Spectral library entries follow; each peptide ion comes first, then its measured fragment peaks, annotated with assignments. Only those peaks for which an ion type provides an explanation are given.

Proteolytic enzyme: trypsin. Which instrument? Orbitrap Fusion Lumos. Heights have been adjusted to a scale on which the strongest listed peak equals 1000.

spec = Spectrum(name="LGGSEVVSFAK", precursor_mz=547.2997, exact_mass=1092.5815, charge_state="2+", ions=[(120.081, 201, "F immonium"), (129.102, 386, "y_1-H2O"), (130.086, 113, "y_1-NH3"), (143.118, 218, "a_2"), (147.113, 220, "y_1"), (159.113, 53, "internal VS-CO"), (171.113, 353, "b_2"), (187.108, 55, "internal VS"), (189.088, 34, "internal SE-CO"), (199.071, 72, "internal SE-H2O"), (200.139, 53, "a_3"), (201.124, 135, "y_2-NH3"), (202.083, 42, "internal GGS"), (217.082, 66, "internal SE"), (218.150, 134, "y_2"), (228.135, 118, "b_3"), (229.118, 50, "internal EV"), (256.093, 40, "internal GSE-H2O"), (274.105, 47, "internal GSE"), (297.156, 83, "b_4-H2O"), (316.153, 52, "internal SEV"), (331.126, 44, "internal GGSE"), (365.220, 130, "y_3"), (426.199, 32, "b_5-H2O"), (452.251, 398, "y_4"), (551.321, 374, "y_5"), (650.390, 302, "y_6"), (761.414, 48, "y_7-H2O"), (779.428, 197, "y_7"), (849.445, 67, "y_8-NH3"), (905.475, 34, "y_9-H2O"), (906.463, 46, "y_9-NH3"), (923.484, 410, "y_9"), (962.491, 96, "y_10-H2O"), (980.505, 1000, "y_10")])
Assignment confidence: 99%